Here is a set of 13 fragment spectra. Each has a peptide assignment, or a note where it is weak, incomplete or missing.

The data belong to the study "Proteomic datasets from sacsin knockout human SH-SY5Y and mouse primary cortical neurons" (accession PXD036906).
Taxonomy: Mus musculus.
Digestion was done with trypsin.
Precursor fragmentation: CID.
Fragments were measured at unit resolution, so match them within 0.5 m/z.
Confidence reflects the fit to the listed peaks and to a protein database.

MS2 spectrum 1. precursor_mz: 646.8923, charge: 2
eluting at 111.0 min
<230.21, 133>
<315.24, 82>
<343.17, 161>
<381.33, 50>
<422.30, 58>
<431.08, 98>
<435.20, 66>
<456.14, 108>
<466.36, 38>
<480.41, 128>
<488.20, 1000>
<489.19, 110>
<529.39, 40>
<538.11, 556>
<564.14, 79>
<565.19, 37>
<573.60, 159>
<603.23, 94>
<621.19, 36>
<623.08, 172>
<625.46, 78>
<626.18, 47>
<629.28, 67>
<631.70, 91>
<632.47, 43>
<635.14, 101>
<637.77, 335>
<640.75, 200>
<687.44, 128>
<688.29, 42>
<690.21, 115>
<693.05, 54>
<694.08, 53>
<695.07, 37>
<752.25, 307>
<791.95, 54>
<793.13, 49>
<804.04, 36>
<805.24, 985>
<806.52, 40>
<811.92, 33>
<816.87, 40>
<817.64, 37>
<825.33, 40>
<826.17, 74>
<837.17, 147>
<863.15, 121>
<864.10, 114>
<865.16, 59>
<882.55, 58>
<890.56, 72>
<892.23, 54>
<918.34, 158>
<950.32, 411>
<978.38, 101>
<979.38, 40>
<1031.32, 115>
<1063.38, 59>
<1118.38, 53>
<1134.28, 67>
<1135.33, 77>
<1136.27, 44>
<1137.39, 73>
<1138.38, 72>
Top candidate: [TMT6plex]-ILFSDILSR
Probability correct: 99%
Molecular formula: C57[13C]4H102N13[15N]O16
Matched intensity: 46%
Observed mass: 1291.770 Da
Peaks accounted for:
mz,ion
343.17,b1
456.14,b2
488.20,y4
489.19,y4 iso1
603.23,b3 or y5
637.77,parent-H2O++
690.21,y6 or b4
805.24,b5
837.17,y7
918.34,b6
950.32,y8
1031.32,b7
1118.38,b8

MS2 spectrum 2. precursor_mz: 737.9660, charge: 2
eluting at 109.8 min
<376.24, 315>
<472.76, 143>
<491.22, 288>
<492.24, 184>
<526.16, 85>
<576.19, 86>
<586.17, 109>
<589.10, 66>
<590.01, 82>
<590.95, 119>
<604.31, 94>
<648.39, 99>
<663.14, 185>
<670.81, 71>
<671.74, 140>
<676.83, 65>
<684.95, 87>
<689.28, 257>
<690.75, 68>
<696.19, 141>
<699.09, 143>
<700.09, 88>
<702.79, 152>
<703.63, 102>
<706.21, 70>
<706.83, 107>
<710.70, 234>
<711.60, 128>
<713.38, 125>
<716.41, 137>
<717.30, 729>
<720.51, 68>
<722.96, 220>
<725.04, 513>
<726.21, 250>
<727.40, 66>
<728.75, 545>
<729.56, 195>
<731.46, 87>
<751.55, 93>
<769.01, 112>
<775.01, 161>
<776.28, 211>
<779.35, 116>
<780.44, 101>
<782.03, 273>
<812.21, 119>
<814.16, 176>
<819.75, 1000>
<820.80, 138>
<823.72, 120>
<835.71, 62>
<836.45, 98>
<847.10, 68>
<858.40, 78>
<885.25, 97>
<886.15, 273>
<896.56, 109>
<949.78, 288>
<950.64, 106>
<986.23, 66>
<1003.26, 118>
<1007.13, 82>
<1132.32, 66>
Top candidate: [TMT6plex]-LENIISSLK[TMT6plex]
Probability correct: 99%
Molecular formula: C61[13C]8H121N13[15N]2O19
Matched intensity: 18%
Observed mass: 1473.917 Da
Peaks accounted for:
mz,ion
376.24,y1
576.19,y3
586.17,b3
663.14,y4
699.09,b4
728.75,parent-H2O++
776.28,y5
812.21,b5
986.23,b7
1003.26,y7
1132.32,y8

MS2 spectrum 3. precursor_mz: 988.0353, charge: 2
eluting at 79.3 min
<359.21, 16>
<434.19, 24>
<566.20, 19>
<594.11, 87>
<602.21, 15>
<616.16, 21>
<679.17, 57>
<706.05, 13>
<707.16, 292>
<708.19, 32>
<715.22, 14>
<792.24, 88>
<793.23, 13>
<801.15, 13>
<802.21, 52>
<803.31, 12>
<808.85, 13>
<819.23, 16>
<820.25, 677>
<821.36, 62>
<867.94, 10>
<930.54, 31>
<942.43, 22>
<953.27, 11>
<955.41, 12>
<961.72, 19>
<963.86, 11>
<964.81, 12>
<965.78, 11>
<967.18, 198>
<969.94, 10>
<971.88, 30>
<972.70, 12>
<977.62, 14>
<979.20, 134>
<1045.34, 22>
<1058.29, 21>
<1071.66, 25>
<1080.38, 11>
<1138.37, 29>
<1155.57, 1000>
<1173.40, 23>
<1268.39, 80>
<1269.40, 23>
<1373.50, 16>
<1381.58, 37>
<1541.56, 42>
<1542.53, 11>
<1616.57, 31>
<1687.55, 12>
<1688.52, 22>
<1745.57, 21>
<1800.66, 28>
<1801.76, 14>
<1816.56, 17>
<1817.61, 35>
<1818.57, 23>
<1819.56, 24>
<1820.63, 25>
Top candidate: [TMT6plex]-GFC[Carbamidomethyl]LIPQQSINEAIR
Probability correct: 99%
Molecular formula: C84[13C]4H144N23[15N]O25S
Matched intensity: 75%
Observed mass: 1974.056 Da
Peaks accounted for:
mz,ion
434.19,b2
594.11,b3
679.17,a4
707.16,b4
708.19,b4 iso1
715.22,y6
792.24,a5
820.25,b5
821.36,b5 iso1
930.54,y8
1045.34,b7
1058.29,y9
1138.37,y10-NH3
1155.57,y10
1173.40,b8
1268.39,y11
1269.40,y11 iso1
1373.50,b10
1381.58,y12
1541.56,y13
1542.53,y13 iso1
1616.57,b12
1688.52,y14
1800.66,b14
1801.76,b14 iso1

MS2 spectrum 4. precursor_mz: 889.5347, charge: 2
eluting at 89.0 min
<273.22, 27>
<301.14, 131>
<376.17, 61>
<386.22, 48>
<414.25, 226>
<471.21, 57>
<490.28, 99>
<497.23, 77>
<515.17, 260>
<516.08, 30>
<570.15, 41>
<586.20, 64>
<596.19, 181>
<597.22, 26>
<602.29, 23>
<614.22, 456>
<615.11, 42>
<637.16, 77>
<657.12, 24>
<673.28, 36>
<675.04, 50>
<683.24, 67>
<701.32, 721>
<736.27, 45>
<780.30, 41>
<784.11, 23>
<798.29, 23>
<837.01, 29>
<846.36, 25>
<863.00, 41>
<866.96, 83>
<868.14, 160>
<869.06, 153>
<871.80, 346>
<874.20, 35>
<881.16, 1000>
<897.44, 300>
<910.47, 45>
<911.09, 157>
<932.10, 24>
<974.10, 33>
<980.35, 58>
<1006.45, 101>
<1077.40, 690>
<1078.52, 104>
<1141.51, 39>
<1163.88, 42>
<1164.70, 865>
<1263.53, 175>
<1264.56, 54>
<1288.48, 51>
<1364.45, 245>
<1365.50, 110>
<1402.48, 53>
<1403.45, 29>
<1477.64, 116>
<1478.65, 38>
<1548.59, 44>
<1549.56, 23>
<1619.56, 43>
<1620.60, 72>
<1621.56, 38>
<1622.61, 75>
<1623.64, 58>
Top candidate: [TMT6plex]-AITVSPVPFFNK[TMT6plex]
Probability correct: 99%
Molecular formula: C80[13C]8H138N16[15N]2O20
Matched intensity: 66%
Observed mass: 1777.055 Da
Peaks accounted for:
mz,ion
273.22,a1
301.14,b1
376.17,y1
386.22,a2
414.25,b2
490.28,y2
497.23,b3-H2O
515.17,b3
516.08,b3 iso1
586.20,a4
596.19,b4-H2O
597.22,b4-H2O iso1
614.22,b4
615.11,b4 iso1
637.16,y3
673.28,a5
683.24,b5-H2O
701.32,b5
780.30,b6-H2O
784.11,y4
798.29,b6
897.44,b7
980.35,y6
1077.40,y7
1078.52,y7 iso1
1141.51,b9
1164.70,y8
1263.53,y9
1264.56,y9 iso1
1288.48,b10
1364.45,y10
1365.50,y10 iso1
1402.48,b11
1403.45,b11 iso1
1477.64,y11
1478.65,y11 iso1

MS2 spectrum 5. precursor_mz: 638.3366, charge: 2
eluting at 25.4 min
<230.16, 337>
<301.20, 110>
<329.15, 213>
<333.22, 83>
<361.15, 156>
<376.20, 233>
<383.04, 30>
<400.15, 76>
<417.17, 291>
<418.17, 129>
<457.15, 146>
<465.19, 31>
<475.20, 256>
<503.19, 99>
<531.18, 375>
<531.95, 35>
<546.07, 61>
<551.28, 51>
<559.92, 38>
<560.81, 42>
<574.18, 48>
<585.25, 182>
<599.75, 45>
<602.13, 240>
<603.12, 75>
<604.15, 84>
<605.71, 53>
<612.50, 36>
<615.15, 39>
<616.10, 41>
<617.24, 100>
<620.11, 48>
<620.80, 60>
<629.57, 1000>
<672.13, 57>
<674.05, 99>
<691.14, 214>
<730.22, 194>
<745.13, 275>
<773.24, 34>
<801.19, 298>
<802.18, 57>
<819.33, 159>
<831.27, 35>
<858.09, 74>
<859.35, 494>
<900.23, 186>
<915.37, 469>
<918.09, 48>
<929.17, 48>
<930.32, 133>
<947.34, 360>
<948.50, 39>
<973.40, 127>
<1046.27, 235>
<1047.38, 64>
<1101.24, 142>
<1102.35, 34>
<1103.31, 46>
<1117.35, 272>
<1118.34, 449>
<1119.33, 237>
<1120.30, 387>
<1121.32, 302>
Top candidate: [TMT6plex]-MGIAQENQR
Probability correct: 99%
Molecular formula: C49[13C]4H91N16[15N]O17S
Matched intensity: 41%
Observed mass: 1274.659 Da
Peaks accounted for:
mz,ion
333.22,a1
361.15,b1
417.17,y3
503.19,a3
531.18,b3
546.07,y4
574.18,a4
602.13,b4
603.12,b4 iso1
629.57,parent-H2O++
674.05,y5
730.22,b5
745.13,y6
831.27,a6
859.35,b6
915.37,y8
973.40,b7
1101.24,b8
1102.35,b8 iso1

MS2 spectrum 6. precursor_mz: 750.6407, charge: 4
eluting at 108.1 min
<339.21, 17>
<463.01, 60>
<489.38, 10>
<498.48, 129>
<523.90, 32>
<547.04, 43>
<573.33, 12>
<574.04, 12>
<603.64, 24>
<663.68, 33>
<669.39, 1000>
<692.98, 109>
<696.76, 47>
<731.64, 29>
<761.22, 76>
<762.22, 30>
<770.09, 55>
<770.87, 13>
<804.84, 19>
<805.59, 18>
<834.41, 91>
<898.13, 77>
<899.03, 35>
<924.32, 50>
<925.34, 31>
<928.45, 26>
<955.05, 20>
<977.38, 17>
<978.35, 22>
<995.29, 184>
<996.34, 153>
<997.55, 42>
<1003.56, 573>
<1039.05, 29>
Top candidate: [TMT6plex]-TLDSDYAPLQQFFVVMEHC[Carbamidomethyl]LK[TMT6plex]
Probability correct: 99%
Molecular formula: C131[13C]8H213N29[15N]2O38S2
Matched intensity: 60%
Observed mass: 2998.534 Da
Peaks accounted for:
mz,ion
498.48,b7++
523.90,y6++
669.39,y14+++
692.98,y15+++
761.22,b5
762.22,b5 iso1
770.09,y10++
834.41,y11++
898.13,y12++
924.32,b6
925.34,b6 iso1
995.29,b7

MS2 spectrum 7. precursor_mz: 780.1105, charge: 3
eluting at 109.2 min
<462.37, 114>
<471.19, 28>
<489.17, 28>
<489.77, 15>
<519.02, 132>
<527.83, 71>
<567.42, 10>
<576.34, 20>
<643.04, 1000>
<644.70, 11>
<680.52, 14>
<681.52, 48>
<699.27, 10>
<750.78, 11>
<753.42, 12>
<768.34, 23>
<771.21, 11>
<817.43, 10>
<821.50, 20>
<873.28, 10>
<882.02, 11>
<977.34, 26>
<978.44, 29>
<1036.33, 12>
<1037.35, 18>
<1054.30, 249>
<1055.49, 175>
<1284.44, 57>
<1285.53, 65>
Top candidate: [TMT6plex]-NHMDITIPPLPPVAPEVLR
Probability correct: 60%
Runners-up: none of these (confidence 40%)
Observed mass: 2337.310 Da
Peaks accounted for:
mz,ion
462.37,b6-H2O++
471.19,b6++
489.17,y9++
527.83,b7++
643.04,y12++
681.52,b10++
977.34,y9
1054.30,b7
1055.49,b7 iso1
1284.44,y12

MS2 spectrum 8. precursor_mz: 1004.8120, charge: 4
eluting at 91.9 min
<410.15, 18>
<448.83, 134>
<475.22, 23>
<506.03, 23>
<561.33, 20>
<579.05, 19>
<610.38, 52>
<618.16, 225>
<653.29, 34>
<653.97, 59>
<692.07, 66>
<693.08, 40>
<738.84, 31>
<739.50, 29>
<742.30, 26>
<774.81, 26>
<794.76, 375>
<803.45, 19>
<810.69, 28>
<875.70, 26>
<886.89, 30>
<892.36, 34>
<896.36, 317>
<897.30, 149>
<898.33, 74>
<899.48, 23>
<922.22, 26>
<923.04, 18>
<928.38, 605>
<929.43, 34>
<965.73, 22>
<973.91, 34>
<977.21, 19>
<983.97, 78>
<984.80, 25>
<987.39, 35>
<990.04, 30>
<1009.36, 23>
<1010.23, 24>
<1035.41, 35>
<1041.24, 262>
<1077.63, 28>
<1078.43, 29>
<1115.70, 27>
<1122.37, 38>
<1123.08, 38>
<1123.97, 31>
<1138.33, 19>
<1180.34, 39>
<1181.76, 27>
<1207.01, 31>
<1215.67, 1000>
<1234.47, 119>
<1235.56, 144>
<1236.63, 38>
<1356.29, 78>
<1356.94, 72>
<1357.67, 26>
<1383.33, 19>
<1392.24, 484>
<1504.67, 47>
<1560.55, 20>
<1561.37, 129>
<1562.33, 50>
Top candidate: [TMT6plex]-GPPPSGIATLVSGIAGEEPQRGGAPGQAPGALPGPGLVK[TMT6plex]
Probability correct: 90%
Molecular formula: C173[13C]8H297N47[15N]2O53
Matched intensity: 24%
Observed mass: 4015.219 Da
Peaks accounted for:
mz,ion
448.83,y7++
475.22,y2
618.16,y11++
794.76,y15++
896.36,y7
897.30,y7 iso1
1077.63,y21++
1235.56,y24++

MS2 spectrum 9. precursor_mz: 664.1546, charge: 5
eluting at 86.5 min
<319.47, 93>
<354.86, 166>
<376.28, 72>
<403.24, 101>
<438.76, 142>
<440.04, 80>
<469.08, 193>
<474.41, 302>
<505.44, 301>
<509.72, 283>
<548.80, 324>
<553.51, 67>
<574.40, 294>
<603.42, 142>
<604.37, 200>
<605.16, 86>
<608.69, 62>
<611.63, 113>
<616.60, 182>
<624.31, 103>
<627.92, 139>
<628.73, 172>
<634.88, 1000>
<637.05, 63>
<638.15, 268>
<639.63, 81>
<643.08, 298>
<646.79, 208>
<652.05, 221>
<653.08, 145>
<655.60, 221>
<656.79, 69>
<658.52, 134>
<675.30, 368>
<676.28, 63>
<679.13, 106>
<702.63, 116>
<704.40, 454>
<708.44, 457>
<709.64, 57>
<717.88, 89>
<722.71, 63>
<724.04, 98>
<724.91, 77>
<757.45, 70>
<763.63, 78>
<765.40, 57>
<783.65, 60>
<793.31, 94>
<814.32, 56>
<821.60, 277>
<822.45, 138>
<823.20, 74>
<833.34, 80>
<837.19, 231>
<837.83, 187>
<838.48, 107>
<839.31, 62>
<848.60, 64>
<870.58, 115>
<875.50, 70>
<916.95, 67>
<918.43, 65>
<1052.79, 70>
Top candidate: [TMT6plex]-APAPAAPAAAEPQAEAPAAAASSEQSVAVK[TMT6plex]E
Probability correct: 90%
Molecular formula: C138[13C]8H236N36[15N]2O49
Matched intensity: 24%
Observed mass: 3315.737 Da
Peaks accounted for:
mz,ion
474.41,b9++
505.44,y2
603.42,y9++
604.37,y3
646.79,y10++
675.30,y4
676.28,y4 iso1
708.44,b6
709.64,b6 iso1
717.88,y12++
757.45,y5-NH3
837.83,y15++

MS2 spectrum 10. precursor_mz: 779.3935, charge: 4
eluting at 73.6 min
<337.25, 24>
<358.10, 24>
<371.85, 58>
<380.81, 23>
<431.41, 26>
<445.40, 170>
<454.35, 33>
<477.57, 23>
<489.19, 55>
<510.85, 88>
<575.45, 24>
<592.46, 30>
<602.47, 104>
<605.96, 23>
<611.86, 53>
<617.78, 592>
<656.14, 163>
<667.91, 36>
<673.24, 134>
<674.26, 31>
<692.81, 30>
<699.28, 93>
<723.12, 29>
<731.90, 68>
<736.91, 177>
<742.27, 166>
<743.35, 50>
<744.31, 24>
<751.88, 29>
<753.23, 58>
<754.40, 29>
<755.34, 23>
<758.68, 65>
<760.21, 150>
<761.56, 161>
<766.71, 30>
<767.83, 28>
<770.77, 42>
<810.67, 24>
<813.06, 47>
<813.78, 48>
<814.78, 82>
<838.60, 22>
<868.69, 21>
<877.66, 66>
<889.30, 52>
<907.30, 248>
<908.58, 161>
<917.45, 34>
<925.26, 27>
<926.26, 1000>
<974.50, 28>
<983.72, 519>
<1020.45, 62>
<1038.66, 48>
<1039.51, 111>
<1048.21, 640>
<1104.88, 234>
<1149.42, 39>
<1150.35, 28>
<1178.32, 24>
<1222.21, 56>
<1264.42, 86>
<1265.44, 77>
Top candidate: [TMT6plex]-MQLASFLEDPQYQDQHSLHTEVIR
Probability correct: 99%
Molecular formula: C134[13C]4H213N36[15N]O43S
Matched intensity: 72%
Observed mass: 3113.545 Da
Peaks accounted for:
mz,ion
489.19,b2
510.85,b7++
602.47,b3
617.78,y15+++
656.14,y16+++ or b4-NH3
673.24,b4
674.26,b4 iso1
699.28,y17+++
731.90,y12++
736.91,y18+++
742.27,b5-H2O
760.21,b5
814.78,y20+++
889.30,b6-H2O
907.30,b6
926.26,y15++
983.72,y16++
1020.45,b7
1048.21,y17++
1104.88,y18++
1149.42,b8
1150.35,b8 iso1
1264.42,b9
1265.44,b9 iso1

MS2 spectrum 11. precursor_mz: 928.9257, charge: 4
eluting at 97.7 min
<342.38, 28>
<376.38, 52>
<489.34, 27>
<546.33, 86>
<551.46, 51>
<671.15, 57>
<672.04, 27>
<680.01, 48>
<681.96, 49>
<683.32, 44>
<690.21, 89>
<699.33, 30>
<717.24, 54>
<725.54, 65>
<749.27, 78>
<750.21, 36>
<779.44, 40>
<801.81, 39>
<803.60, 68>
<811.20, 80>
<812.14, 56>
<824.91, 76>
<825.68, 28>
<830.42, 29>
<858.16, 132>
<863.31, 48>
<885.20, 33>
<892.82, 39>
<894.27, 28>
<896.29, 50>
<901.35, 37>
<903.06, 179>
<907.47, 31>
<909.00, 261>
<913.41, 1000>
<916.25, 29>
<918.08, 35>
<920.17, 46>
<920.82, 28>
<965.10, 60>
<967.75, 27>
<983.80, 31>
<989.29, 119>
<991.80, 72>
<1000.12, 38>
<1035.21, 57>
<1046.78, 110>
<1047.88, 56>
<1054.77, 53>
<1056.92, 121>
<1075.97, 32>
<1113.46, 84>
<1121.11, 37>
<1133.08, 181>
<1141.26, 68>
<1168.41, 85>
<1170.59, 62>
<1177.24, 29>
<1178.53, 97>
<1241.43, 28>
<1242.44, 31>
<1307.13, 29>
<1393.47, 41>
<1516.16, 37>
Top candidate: [TMT6plex]-QEFDTM[Oxidation]EDHAGDYTLLQDQEGDMDHGLK[TMT6plex]
Probability correct: 98%
Molecular formula: C151[13C]8H240N38[15N]2O58S2
Matched intensity: 22%
Observed mass: 3711.674 Da
Peaks accounted for:
mz,ion
376.38,y1
489.34,y2
546.33,y3
683.32,y4
690.21,b9++
749.27,b4
750.21,b4 iso1
858.16,y13++
965.10,y15++
1000.12,b15++
1046.78,y16++
1056.92,b16++ or b25+++
1113.46,b27+++ or y27-H2O+++
1168.41,y19++
1241.43,b8

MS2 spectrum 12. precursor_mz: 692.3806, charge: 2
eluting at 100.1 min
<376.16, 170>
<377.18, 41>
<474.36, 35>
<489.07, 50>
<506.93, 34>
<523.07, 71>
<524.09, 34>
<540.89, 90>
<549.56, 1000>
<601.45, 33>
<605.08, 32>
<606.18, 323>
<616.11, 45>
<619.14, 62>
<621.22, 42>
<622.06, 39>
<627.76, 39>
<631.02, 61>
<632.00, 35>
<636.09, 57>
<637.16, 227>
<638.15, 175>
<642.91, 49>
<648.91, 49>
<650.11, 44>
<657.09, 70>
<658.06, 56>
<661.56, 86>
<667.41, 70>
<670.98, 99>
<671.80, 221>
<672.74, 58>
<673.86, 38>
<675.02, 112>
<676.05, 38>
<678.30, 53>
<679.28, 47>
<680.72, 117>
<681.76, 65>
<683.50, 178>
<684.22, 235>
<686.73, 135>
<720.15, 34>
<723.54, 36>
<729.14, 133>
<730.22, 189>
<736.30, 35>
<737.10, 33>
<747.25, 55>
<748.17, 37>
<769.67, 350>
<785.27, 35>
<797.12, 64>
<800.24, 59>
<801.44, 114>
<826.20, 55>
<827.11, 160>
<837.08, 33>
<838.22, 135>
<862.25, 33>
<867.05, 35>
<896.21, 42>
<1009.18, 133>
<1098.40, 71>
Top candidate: [Acetyl]-MLPYTVNFK[TMT6plex]
Probability correct: 98%
Molecular formula: C63[13C]4H103N12[15N]O16S
Matched intensity: 35%
Observed mass: 1382.747 Da
Peaks accounted for:
mz,ion
376.16,y1
377.18,y1 iso1
523.07,y2
524.09,y2 iso1
549.56,y7++
606.18,y8++
637.16,y3
683.50,parent-H2O++
729.14,b6-H2O
736.30,y4
747.25,b6

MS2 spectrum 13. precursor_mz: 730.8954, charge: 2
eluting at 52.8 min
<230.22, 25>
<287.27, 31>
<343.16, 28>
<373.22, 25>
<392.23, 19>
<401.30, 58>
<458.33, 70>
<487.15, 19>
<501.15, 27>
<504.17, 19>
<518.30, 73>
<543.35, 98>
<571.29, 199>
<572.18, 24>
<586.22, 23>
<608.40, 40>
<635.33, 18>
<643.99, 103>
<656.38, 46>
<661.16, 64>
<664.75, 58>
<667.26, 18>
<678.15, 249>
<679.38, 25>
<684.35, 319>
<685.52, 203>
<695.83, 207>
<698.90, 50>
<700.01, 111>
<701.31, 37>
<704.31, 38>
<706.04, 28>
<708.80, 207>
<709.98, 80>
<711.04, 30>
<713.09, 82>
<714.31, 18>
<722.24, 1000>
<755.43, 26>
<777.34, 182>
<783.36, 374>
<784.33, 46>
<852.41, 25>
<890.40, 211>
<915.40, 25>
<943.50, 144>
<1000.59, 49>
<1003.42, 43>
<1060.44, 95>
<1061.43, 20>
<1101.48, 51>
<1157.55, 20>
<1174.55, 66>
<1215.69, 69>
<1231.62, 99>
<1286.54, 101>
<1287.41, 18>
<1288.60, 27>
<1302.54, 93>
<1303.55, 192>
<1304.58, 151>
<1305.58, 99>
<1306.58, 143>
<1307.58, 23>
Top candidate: [TMT6plex]-GNGLLVC[Carbamidomethyl]GTNAR
Probability correct: 99%
Molecular formula: C57[13C]4H106N19[15N]O19S
Matched intensity: 63%
Observed mass: 1459.776 Da
Peaks accounted for:
mz,ion
287.27,b1
343.16,y3-NH3
373.22,a2
401.30,b2
458.33,b3
501.15,y5-NH3
518.30,y5
543.35,a4
571.29,b4
572.18,b4 iso1
656.38,a5
661.16,y6-NH3
667.26,b5-NH3
678.15,y6
684.35,b5
722.24,parent-H2O++
755.43,a6
777.34,y7
783.36,b6
784.33,b6 iso1
890.40,y8
915.40,a7
943.50,b7
1000.59,b8
1003.42,y9
1060.44,y10
1061.43,y10 iso1
1101.48,b9
1157.55,y11-NH3
1174.55,y11
1215.69,b10
1286.54,b11
1287.41,b11 iso1